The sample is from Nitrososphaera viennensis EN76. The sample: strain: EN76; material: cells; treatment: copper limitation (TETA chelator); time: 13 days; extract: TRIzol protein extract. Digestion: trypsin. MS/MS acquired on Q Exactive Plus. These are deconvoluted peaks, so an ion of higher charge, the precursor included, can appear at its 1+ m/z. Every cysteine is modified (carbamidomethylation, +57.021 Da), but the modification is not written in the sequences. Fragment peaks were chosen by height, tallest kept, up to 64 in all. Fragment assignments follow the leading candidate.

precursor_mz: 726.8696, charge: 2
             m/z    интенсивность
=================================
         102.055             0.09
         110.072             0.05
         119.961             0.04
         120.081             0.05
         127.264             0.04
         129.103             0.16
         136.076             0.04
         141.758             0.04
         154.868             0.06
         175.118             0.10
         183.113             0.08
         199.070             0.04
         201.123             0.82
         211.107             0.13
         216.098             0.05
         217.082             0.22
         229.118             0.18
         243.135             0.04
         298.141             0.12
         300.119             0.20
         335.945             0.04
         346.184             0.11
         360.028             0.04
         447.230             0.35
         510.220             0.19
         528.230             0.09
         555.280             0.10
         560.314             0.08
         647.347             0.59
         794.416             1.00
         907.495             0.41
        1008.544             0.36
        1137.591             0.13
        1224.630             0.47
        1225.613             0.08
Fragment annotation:
y1 +R 175.118
y3 +GN 346.184
y4 +T 447.230
y5 +L 560.314
y6 +S 647.347
y7 +F 794.416
y8 +L 907.495
y9 +T 1008.544
y10 +E 1137.591
y11 +S 1224.630
b2 +EV 229.118
b2-H2O 211.107
b3-H2O 298.141
b5-H2O 528.230
a1 102.055
a2 201.123
SE-H2O internal 199.070
SE internal 217.082
imm F 120.081
Leading candidate: EVSETLFSLTGNR [confident]
Formula: C62H101N17O23; Mass error: -0.7 ppm; Cleavages seen: 10 of 12; Precursor neutral mass: 1451.725 Da